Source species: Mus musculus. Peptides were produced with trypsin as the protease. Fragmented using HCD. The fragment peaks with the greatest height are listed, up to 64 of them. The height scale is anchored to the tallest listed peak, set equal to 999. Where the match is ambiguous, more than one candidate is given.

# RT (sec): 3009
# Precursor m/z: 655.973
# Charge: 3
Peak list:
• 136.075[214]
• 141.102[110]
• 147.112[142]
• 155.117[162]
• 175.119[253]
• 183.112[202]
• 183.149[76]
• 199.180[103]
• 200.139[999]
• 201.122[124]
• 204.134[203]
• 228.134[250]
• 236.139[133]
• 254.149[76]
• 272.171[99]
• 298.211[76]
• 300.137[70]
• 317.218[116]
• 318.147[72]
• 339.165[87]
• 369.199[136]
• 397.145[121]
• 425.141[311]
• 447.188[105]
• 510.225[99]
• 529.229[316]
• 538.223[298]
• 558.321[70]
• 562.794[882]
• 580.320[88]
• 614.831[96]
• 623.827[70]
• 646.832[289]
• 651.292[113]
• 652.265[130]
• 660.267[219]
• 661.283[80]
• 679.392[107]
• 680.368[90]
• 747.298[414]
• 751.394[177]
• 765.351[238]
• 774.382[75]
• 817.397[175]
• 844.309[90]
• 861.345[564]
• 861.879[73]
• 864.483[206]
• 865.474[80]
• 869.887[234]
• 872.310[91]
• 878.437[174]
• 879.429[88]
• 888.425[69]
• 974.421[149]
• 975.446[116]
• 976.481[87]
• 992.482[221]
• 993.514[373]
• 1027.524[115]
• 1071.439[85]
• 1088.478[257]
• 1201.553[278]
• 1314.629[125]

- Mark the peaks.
  175.12 y1, 200.14 a2, 228.13 b2, 369.20 y3, 425.14 int. DDGH, 529.23 y4, 652.27 b6, 660.27 y5, 747.30 y6, 765.35 b7, 844.31 y7-NH3, 861.35 y7, 869.89 y15++, 878.44 b8, 974.42 y8, 975.45 b9-NH3, 992.48 b9, 1071.44 y9-NH3, 1088.48 y9, 1201.55 y10, 1314.63 y11

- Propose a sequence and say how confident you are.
  NIDDGHIININSMC(+57.02)GHR, 99%

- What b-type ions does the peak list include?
  b2, b6, b7, b8 and b9.

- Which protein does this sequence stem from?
  Dehydrogenase/reductase SDR family member 11 (Dhrs11, Q3U0B3), residues 140 to 156.